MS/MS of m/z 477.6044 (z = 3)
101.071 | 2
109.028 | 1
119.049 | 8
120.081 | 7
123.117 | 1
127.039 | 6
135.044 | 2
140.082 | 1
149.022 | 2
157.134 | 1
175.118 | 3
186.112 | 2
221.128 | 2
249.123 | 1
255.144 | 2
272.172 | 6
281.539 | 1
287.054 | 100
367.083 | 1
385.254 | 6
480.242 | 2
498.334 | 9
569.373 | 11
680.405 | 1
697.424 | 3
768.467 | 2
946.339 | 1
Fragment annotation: 175.118: y1; 272.172: y2; 385.254: y3; 498.334: y4; 569.373: y5; 697.424: y6; 768.467: y7; 255.144: y2-NH3; 680.405: y6-NH3; 101.071: Imm-Q; 120.081: Imm-F
Proposed sequence: ESVVTFAQALLPR
Certainty: secure
Modifications: none; Share of listed intensity explained: 28%; Protein's organism: Dictyostelium discoideum

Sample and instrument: The study covers Dictyostelium discoideum and Salmonella enterica subsp. enterica serovar Typhimurium str. 14028S. Sample details: fraction: gel slice 7. Protease used: trypsin. Fragmentation by HCD; spectra measured on Q Exactive.